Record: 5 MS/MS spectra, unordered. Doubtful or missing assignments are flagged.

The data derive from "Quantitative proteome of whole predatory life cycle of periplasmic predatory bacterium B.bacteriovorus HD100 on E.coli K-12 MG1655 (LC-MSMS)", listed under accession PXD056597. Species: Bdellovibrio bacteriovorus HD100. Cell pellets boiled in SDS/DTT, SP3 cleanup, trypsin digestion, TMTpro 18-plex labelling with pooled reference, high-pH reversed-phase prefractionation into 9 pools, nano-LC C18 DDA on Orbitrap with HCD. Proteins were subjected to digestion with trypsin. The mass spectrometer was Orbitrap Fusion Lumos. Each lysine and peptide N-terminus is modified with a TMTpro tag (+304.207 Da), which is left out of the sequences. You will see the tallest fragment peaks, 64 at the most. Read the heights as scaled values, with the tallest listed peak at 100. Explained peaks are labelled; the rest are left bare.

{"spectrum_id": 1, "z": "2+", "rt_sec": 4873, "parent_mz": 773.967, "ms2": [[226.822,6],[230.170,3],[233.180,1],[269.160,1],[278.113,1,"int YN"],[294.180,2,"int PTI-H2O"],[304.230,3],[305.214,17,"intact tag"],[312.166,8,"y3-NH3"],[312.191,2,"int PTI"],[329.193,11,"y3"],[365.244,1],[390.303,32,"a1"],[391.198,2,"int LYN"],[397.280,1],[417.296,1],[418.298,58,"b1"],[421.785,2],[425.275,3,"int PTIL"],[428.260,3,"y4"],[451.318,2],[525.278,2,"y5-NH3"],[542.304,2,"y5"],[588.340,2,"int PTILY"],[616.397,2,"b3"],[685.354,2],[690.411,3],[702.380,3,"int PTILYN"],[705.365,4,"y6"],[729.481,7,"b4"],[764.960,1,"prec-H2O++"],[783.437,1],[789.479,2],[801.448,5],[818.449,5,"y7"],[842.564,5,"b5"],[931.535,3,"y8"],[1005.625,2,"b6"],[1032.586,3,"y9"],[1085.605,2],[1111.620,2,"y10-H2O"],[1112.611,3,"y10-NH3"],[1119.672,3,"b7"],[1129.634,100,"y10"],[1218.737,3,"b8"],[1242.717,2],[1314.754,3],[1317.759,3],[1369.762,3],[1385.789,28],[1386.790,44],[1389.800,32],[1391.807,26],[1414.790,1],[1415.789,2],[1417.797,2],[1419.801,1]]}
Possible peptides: {"IPTILYNVPGR": 0.85, "IPTLLYNVPGR": 0.10}
The I/L forms fit the peaks equally well.
Mods: only the fixed ones
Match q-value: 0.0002

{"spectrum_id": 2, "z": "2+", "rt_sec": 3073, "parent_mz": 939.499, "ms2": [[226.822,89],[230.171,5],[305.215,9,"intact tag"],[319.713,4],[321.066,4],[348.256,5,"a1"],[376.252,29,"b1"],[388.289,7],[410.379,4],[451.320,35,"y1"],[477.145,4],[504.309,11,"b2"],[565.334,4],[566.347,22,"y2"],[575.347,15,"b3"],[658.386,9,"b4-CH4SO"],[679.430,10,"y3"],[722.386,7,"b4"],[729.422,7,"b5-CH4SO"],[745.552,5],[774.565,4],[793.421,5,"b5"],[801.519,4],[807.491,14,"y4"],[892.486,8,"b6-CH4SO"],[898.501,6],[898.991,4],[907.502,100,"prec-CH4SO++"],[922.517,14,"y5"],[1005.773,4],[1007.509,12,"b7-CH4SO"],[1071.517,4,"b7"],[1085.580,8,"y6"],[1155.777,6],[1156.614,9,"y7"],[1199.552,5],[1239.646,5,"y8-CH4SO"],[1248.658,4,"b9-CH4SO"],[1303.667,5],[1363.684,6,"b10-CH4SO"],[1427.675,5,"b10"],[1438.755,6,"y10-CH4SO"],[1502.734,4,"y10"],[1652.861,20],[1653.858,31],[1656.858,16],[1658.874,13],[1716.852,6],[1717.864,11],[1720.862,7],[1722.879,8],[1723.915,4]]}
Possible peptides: {"AQAM[+15.9949]AYDQIDK": 0.98}
Mods: oxidation on M4
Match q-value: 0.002

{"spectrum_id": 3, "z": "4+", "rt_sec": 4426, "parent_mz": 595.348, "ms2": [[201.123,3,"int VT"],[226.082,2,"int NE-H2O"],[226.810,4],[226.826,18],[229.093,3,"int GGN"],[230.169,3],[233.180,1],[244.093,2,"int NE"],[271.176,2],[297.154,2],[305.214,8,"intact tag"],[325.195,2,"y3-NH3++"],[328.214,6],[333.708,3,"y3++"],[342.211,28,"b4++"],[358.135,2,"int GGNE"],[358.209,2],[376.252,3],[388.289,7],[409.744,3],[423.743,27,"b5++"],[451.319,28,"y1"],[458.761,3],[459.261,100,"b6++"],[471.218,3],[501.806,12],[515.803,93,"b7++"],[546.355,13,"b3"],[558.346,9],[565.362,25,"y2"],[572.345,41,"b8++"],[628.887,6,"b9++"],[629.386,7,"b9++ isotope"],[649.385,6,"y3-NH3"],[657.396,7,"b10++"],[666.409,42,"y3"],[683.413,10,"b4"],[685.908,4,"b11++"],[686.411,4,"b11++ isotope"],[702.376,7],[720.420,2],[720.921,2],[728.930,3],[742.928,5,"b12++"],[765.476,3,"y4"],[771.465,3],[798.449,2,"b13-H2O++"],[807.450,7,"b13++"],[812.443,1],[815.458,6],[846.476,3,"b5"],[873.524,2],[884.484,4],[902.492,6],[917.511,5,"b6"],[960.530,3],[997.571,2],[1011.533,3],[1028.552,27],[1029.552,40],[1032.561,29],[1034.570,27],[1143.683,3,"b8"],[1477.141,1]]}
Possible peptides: {"LGAHYALILGGNEVTNK": 0.60, "IGAHYALILGGNEVTNK": 0.35}
The I/L forms fit the peaks equally well.

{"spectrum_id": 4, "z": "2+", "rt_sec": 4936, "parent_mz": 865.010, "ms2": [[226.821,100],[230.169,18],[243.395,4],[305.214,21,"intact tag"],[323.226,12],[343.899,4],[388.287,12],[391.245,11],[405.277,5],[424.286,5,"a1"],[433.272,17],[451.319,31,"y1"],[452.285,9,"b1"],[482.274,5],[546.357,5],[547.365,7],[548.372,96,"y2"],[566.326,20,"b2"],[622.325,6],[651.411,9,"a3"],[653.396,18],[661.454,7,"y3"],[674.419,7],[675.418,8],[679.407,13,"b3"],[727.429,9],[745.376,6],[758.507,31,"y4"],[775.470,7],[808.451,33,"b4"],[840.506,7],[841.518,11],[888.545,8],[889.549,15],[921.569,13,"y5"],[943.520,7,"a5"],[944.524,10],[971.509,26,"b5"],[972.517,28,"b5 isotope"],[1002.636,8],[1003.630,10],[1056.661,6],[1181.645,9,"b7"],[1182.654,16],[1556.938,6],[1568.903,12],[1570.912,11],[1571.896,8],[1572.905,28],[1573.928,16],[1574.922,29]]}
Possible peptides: {"FNLEYPLPK": 0.99}
Mods: only the fixed ones
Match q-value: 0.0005

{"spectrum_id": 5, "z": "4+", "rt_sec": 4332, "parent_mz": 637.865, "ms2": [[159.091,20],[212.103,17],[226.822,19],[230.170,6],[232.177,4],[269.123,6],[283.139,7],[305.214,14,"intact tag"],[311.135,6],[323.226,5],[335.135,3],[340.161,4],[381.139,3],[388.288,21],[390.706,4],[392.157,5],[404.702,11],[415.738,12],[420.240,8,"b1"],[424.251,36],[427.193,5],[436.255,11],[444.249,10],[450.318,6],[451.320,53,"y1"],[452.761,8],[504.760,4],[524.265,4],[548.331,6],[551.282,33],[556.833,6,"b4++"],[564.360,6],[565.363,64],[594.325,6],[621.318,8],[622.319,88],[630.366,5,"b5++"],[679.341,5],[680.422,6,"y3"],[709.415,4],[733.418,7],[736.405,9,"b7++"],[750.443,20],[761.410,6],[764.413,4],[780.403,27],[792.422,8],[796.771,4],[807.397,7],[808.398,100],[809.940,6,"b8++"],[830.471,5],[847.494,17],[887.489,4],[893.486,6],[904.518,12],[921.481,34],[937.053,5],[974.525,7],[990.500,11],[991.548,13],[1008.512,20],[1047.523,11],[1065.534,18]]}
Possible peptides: {"DPYKFPDFIHTQK": 0.80, "none of these": 0.20}
Another precursor seems to contribute: MDAWLSGPNANK (3+), giving 551.28 = b2, 565.36 = y2, 622.32 = b3, 750.44 = y4, 808.40 = b4, 847.49 = y5, 904.52 = y6, 921.48 = b5, 991.55 = y7, 1008.51 = b6, 1065.53 = b7